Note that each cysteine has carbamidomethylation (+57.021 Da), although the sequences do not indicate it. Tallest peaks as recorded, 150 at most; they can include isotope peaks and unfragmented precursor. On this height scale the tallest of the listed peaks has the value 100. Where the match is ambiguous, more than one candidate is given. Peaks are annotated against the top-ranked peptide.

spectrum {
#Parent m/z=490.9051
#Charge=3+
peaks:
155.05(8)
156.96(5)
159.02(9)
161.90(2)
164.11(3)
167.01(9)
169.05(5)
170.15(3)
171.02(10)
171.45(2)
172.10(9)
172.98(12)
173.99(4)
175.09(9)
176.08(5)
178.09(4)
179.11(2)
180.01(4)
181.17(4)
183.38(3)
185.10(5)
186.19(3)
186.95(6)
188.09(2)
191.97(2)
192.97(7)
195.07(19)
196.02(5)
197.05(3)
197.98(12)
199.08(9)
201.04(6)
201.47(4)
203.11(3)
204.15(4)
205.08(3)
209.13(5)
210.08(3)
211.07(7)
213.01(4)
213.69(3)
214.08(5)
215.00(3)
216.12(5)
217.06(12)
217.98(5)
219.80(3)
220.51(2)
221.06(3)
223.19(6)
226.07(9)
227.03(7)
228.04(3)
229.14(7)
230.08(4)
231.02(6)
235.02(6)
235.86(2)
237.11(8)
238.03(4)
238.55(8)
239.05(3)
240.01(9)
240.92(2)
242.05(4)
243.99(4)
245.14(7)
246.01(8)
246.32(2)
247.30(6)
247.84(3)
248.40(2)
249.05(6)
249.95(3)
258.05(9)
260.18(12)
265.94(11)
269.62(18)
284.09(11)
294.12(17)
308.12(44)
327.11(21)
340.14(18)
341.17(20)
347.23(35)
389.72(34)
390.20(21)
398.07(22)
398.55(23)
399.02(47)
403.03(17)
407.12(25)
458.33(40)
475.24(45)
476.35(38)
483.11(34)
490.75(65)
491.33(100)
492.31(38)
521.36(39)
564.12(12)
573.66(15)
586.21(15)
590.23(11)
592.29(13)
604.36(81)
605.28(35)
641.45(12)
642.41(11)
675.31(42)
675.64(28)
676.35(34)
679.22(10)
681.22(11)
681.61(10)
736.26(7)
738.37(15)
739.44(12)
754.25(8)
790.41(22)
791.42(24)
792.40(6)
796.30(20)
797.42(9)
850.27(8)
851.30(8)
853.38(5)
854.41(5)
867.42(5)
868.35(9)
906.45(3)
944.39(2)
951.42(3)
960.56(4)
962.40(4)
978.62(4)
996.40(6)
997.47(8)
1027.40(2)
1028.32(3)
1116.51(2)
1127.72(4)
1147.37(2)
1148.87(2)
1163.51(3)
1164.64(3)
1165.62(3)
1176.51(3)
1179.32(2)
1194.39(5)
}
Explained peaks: 171.02 [b2], 260.18 [y2], 308.12 [b3], 341.17 [b6^2], 347.23 [y3], 389.72 [b7-18^2], 399.02 [b7^2], 407.12 [b4], 475.24 [y4], 521.36 [b5], 604.36 [y5], 605.28 [y5 iso1], 675.31 [y6], 679.22 [y12^2], 681.22 [b6], 790.41 [y7], 796.30 [b7], 797.42 [b7 iso1], 867.42 [b8], 996.40 [b9], 1163.51 [y10], 1164.64 [y10 iso1]
Proposed peptide: LGHVNCDAEQSIK
How sure: 0.99
Chemical formula: C60H99N19O22S
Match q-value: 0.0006
Precursor neutral mass: 1469.693 Da

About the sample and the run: The sample is from Arabidopsis thaliana. Conditions of this sample: material: seedlings (2-week-old); extract: anti-GFP immunoprecipitate. Proteolytic enzyme: trypsin. Which instrument? Orbitrap Fusion. Fragments were measured at unit resolution, so match them within 0.5 m/z.